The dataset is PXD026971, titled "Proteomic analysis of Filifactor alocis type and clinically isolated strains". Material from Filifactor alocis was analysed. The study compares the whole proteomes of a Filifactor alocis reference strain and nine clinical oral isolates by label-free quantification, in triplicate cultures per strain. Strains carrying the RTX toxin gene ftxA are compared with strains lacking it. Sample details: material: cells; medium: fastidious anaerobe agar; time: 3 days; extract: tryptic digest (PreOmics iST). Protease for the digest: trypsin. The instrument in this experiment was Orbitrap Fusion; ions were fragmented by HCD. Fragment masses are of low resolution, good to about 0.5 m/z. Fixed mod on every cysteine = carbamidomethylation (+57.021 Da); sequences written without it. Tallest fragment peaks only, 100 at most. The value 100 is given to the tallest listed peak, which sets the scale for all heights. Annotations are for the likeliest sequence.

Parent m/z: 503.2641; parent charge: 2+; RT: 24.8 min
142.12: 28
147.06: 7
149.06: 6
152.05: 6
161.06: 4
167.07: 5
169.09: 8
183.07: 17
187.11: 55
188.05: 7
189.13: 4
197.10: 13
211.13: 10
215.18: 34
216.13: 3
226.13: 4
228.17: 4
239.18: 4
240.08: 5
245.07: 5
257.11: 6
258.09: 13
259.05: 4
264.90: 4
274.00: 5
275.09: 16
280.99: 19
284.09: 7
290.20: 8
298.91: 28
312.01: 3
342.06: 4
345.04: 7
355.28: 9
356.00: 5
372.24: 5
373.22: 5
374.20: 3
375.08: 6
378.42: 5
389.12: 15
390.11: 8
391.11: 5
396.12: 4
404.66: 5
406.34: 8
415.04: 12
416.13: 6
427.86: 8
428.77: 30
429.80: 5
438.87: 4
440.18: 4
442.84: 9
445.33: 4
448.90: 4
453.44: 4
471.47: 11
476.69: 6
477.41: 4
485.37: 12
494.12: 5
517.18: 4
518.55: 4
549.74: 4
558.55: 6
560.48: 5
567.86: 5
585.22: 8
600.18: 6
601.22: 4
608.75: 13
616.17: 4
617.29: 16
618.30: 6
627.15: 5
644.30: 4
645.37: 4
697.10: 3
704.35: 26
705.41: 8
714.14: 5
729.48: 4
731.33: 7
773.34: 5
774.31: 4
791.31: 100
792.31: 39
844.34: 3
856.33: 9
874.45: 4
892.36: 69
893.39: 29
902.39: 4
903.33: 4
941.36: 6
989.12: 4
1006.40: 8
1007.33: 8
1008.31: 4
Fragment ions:
ion	m/z
y1 +K	147.06
y2 +Q	275.09
y6	704.35
y7 +S	791.31
y8 +T	892.36
b2 +IT	215.18
b7	731.33
y2-18	257.11
y2-17	258.09
y7-18	773.34
y8-18	874.45
b2-18	197.10
b3-18	284.09
a2	187.11
y3 or b4	389.12
y5 or b6	617.29
y6 isotope	705.41
y7 isotope	792.31
y8 isotope	893.39
Leading candidate: ITSSDLNQK
Probability correct: 0.99
Also possible: none
Molecular formula: C41H72N12O17
Theoretical neutral mass: 1004.5138 Da
Precursor mass error: -0.2 ppm
Share of listed intensity explained: 46%
Cleavages seen: 5 of 8
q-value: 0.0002
Protein: DUF3783 domain-containing protein (HMPREF0389_00395, D6GS39)
Taxon: Filifactor alocis
Observed mass: 1004.514 Da
Residues whose order the peaks leave open: S4-N7